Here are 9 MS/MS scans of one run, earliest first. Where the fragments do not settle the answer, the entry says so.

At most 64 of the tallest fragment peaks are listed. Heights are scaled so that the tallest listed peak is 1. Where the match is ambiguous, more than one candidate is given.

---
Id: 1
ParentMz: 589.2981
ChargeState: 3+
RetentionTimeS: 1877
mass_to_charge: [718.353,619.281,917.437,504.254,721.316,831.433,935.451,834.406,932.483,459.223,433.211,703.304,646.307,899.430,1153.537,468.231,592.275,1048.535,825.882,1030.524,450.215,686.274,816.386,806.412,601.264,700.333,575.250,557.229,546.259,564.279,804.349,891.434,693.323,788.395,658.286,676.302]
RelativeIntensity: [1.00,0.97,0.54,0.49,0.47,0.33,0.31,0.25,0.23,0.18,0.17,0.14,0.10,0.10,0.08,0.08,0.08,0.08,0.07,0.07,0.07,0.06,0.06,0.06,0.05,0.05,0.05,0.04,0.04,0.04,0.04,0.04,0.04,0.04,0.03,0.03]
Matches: {"EK[+57.0215]GGYEITIVDASNGR": "uncertain, 55%", "E[+57.0215]KGGYEITIVDASNGR": "outside chance, 10%", "[+57.0215]-EKGGYEITIVDASNGR": "outside chance, 10%"}
Localization is not certain.
Peaks accounted for for the leading candidate: 718.353 (y7), 619.281 (y6), 917.437 (b8-18), 504.254 (y5), 721.316 (b6), 831.433 (y8), 935.451 (b8), 834.406 (b7), 932.483 (y9), 459.223 (b8-18^2), 703.304 (b6-18), 468.231 (b8^2), 592.275 (b5), 1048.535 (b9), 1030.524 (b9-18), 816.386 (b7-18), 806.412 (a7), 601.264 (y6-18), 700.333 (y7-18), 575.250 (b5-17), 564.279 (a5), 693.323 (a6)

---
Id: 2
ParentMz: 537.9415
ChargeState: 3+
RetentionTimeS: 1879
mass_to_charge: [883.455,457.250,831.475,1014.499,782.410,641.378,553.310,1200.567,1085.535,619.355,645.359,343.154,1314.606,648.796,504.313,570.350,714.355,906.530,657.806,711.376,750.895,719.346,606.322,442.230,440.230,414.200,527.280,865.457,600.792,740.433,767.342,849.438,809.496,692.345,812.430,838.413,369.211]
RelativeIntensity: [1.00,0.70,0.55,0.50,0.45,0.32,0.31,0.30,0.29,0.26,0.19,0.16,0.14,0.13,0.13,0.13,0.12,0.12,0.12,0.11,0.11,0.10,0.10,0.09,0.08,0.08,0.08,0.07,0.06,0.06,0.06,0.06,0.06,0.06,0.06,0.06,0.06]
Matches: {"LALNDAMTYDK[+57.0215]ATK": "favoured, 65%", "LALNDAMTYDKATK[+57.0215]": "outside chance, 5%"}
Localization is not certain.
Peaks accounted for for the leading candidate: 883.455 (y7), 1014.499 (y8), 782.410 (y6), 1200.567 (y10), 1085.535 (y9), 619.355 (y5), 1314.606 (y11), 648.796 (y11-18^2), 504.313 (y4), 714.355 (y12^2), 657.806 (y11^2), 442.230 (y7^2), 414.200 (internal ALND), 527.280 (b5), 865.457 (y7-18), 600.792 (y10^2)

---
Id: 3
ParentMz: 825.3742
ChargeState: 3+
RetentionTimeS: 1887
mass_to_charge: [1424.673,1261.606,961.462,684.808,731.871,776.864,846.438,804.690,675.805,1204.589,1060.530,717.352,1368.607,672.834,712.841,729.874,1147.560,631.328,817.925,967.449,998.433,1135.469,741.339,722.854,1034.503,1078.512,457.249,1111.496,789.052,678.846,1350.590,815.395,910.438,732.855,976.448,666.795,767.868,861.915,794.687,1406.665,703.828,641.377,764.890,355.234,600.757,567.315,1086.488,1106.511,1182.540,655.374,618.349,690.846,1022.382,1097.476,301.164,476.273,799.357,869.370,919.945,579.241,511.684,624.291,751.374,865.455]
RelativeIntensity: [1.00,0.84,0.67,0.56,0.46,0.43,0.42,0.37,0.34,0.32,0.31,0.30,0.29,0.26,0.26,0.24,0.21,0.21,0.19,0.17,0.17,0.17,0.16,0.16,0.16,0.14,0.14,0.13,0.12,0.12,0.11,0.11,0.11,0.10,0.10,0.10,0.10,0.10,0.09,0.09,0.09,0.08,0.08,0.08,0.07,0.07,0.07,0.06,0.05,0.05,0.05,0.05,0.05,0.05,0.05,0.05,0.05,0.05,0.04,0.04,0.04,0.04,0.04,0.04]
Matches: {"GGSTGYDNAVALPAGGRGDEEELSK and an aluminium ion in place of three protons (+23.958 Da), position not fixed by the fragments": "uncertain, 40%"}
Peaks accounted for: 684.808 (y13^2), 776.864 (y15^2), 675.805 (y13-18^2), 1368.607 (y13), 967.449 (y19-18^2), 741.339 (y14^2), 1078.512 (a12), 1350.590 (y13-18), 910.438 (y18-17^2), 976.448 (y19^2), 767.868 (y15-18^2), 861.915 (y17^2), 355.234 (internal AVAL), 600.757 (y11^2), 1086.488 (y21^2), 1106.511 (b12), 476.273 (y4)

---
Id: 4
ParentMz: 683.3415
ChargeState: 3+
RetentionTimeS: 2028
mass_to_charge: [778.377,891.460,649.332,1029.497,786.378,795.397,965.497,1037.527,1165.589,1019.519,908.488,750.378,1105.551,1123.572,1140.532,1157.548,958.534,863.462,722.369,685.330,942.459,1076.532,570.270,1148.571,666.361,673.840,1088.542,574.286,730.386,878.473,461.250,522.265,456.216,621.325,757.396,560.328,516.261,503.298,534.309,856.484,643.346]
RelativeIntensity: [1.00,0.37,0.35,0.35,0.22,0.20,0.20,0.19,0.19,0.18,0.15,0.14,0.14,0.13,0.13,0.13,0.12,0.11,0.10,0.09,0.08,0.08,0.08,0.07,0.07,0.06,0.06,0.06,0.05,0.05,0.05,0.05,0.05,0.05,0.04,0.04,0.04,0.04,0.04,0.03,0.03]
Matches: {"RLTYDEIQSK[+27.9949]TYM[+15.9949]EVK": "probable, 90%"}
Residues the ladder does not order: R1-Y4, M13-K16
Peaks accounted for: 778.377 (b6), 891.460 (b7), 649.332 (b5), 1029.497 (y8), 786.378 (y6), 965.497 (y8-64), 1019.519 (b8), 750.378 (a6), 1140.532 (y9-17), 1157.548 (y9), 863.462 (a7), 685.330 (y5), 942.459 (y7), 570.270 (y9-18^2), 673.840 (b11-17^2), 1088.542 (b9-18), 522.265 (y4), 621.325 (y5-64), 534.309 (b4)

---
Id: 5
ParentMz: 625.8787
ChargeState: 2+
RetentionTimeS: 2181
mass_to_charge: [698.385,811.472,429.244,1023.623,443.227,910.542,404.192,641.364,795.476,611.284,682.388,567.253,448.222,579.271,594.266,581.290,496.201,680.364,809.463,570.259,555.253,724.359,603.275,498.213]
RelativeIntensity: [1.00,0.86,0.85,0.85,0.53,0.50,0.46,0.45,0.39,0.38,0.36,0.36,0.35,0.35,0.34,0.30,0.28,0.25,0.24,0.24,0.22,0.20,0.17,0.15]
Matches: {"NILVIGP[+15.9949]VPGQK": "uncertain, 55%", "NILVIGPVP[+15.9949]GQK": "outside chance, 20%"}
Localization is not certain.
Peaks accounted for for the leading candidate: 698.385 (y7), 811.472 (y8), 429.244 (y4), 1023.623 (y10), 910.542 (y9), 641.364 (y6)

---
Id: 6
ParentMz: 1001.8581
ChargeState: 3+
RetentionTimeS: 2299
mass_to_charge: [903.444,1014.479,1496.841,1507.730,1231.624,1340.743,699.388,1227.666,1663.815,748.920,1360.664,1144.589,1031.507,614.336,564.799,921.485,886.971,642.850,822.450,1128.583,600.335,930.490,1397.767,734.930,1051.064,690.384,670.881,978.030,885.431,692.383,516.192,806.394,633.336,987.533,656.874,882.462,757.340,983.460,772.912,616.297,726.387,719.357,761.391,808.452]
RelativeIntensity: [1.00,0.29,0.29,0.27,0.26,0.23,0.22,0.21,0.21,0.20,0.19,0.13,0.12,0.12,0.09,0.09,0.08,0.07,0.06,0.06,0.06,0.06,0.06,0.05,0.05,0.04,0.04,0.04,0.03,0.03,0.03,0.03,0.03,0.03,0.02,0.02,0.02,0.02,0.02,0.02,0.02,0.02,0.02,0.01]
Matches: {"ITKSK[+57.0215]PETGEVIGVFESLQPSDTDLGAK": "outside chance, 15%", "ITK[+57.0215]SKPETGEVIGVFESLQPSDTDLGAK": "outside chance, 15%", "[+57.0215]-ITKSKPETGEVIGVFESLQPSDTDLGAK": "outside chance, 5%"}
Localization is not certain.
Peaks accounted for for the leading candidate: 903.444 (y9), 1014.479 (y10-17), 1496.841 (b14), 1507.730 (y14), 1231.624 (y12), 1340.743 (b12), 699.388 (b13^2), 1227.666 (b11), 1663.815 (y16), 748.920 (b14^2), 1360.664 (y13), 1144.589 (y11), 1031.507 (y10), 614.336 (b11^2), 564.799 (b10^2), 921.485 (b17-18^2), 886.971 (b16^2), 822.450 (b15^2), 1128.583 (b10), 930.490 (b17^2), 1397.767 (b13), 1051.064 (b19^2), 690.384 (b13-18^2), 670.881 (b12^2), 978.030 (b18-18^2), 885.431 (y9-18), 516.192 (internal PSDTD), 806.394 (y8), 719.357 (y7)

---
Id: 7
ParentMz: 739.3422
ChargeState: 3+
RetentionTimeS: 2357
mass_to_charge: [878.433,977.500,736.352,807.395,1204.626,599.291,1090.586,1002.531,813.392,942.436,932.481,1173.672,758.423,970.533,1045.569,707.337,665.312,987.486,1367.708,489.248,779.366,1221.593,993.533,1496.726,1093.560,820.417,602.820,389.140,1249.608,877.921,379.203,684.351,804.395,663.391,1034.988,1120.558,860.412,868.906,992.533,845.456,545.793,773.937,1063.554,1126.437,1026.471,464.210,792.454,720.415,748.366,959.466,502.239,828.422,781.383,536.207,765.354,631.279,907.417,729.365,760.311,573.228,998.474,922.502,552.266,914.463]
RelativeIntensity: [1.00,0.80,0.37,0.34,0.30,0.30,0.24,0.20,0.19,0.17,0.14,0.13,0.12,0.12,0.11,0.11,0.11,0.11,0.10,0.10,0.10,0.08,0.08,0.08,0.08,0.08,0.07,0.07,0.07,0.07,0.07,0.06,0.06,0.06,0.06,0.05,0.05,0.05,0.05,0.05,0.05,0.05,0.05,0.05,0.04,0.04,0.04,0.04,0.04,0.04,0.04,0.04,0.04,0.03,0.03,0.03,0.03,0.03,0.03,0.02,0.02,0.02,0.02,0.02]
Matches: {"FGQEEET[+27.9949]YNIVAAHGYFGR": "probable, 90%"}
From protein: Photosystem II protein D1 (psbA, P83755)
Residues the ladder does not order: G2-Q3, G15-Y16, F17-R19
Peaks accounted for: 878.433 (y8), 977.500 (y9), 736.352 (y6), 807.395 (y7), 1204.626 (y11), 599.291 (y5), 1090.586 (y10), 813.392 (y14^2), 942.436 (y16^2), 1367.708 (y12), 489.248 (y9^2), 1496.726 (y13), 602.820 (y11^2), 877.921 (y15^2), 379.203 (y3), 684.351 (y12^2), 804.395 (y14-18^2), 1034.988 (y18^2), 868.906 (y15-18^2), 545.793 (y10^2), 1126.437 (b9), 1026.471 (y18-17^2), 573.228 (b5-18)

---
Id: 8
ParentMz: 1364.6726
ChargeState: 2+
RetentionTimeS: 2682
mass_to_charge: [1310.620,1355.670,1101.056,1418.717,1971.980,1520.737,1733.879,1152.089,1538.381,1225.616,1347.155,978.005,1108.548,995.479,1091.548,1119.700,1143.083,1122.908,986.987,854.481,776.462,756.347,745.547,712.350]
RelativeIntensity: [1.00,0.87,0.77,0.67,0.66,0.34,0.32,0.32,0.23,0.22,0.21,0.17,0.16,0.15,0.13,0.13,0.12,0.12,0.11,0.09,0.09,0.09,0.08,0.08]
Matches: {"GPLNNW[+3.9949]ATHLSDPLHTTIIDTFSSS": "outside chance, 35%"}
Peaks accounted for: 1310.620 (b12), 1355.670 (precursor-18^2), 1101.056 (b20^2), 1418.717 (y13), 1971.980 (y18), 1520.737 (b14), 1733.879 (y16), 978.005 (b18-18^2), 1108.548 (b10), 995.479 (b9), 1091.548 (b10-17), 1143.083 (b21-17^2), 986.987 (b18^2), 756.347 (y7)

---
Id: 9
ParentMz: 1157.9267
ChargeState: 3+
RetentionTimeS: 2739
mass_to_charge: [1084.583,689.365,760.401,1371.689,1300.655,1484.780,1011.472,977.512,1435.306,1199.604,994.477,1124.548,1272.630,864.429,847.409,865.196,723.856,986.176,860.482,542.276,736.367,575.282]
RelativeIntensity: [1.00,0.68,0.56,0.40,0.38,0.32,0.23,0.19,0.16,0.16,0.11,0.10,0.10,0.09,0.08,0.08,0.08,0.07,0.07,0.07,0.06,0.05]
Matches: {"QLAVM[+15.9949]SAFLGPDQAATEQLLATDPQVAPW[+31.9898]VQK": "outside chance, 35%"}
Peaks accounted for: 1084.583 (y9), 689.365 (y5), 760.401 (y6), 1371.689 (y12), 1300.655 (y11), 1484.780 (y13), 977.512 (b9), 1199.604 (y10), 864.429 (b8), 847.409 (b8-17), 575.282 (y4-17)

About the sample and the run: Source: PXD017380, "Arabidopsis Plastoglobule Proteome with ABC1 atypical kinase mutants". Organism of origin: Arabidopsis thaliana. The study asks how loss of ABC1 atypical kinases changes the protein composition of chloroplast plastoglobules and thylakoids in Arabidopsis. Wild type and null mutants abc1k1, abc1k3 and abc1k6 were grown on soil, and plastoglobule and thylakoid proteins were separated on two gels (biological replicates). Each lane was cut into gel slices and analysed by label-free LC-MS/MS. The sample: strain: Col-0; time: 2.5 weeks growth; medium: soil, 16 hour photoperiod. Protein cleavage by trypsin. Note that the instrument was Q Exactive.